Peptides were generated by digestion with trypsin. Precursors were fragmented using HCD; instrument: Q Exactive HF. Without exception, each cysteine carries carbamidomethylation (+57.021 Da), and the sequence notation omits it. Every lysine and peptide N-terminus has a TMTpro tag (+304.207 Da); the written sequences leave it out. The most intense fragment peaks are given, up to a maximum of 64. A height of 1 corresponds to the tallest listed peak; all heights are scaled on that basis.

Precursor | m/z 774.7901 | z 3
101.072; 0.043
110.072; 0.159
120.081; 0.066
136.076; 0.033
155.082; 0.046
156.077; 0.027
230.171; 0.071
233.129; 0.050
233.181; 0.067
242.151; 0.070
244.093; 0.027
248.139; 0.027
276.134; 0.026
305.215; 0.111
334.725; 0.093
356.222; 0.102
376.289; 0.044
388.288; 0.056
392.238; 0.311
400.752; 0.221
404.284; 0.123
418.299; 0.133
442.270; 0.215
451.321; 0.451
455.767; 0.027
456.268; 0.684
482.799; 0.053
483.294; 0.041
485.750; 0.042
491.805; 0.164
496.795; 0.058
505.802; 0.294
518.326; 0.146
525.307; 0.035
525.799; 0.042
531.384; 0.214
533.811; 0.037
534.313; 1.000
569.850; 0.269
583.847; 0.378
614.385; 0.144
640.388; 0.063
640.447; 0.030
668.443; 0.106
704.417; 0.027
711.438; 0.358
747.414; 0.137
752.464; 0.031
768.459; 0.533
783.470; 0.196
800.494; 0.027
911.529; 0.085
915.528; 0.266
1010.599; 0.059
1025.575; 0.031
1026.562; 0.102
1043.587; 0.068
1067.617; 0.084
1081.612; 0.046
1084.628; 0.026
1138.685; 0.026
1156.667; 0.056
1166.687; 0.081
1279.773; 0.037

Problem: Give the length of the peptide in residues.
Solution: Its length is 15 residues.

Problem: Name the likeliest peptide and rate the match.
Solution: LLHDQVGVIQFGPYK
Estimated probability: 99%
Competing matches: none in contention

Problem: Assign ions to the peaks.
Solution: immonium Q at 101.072 | immonium H at 110.072 | immonium F at 120.081 | immonium Y at 136.076 | int GP at 155.082 | int IQ at 242.151 | int DQ at 244.093 | int QF-CO at 248.139 | int QF at 276.134 | intact tag at 305.215 | b3 2+ at 334.725 | y3 2+ at 356.222 | b4 2+ at 392.238 | b1 at 418.299 | y1 at 451.321 | b5 2+ at 456.268 | b6-H2O 2+ at 496.795 | b6 2+ at 505.802 | b7-H2O 2+ at 525.307 | b7-NH3 2+ at 525.799 | b2 at 531.384 | b7 2+ at 534.313 | b8 2+ at 583.847 | y2 at 614.385 | b9 2+ at 640.388 | a3 at 640.447 | b3 at 668.443 | b10 2+ at 704.417 | y3 at 711.438 | y4 at 768.459 | b4 at 783.470 | b5 at 911.529 | y5 at 915.528 | b6 at 1010.599 | y6-NH3 at 1026.562 | y6 at 1043.587 | b7 at 1067.617 | a8 at 1138.685 | y7 at 1156.667 | b8 at 1166.687 | b9 at 1279.773

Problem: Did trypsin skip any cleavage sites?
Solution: No.

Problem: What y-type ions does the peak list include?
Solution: y1, y2, y3, y4, y5, y6 and y7.

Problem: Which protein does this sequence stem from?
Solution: Coatomer subunit alpha (COPA, P53621), residues 942 to 956.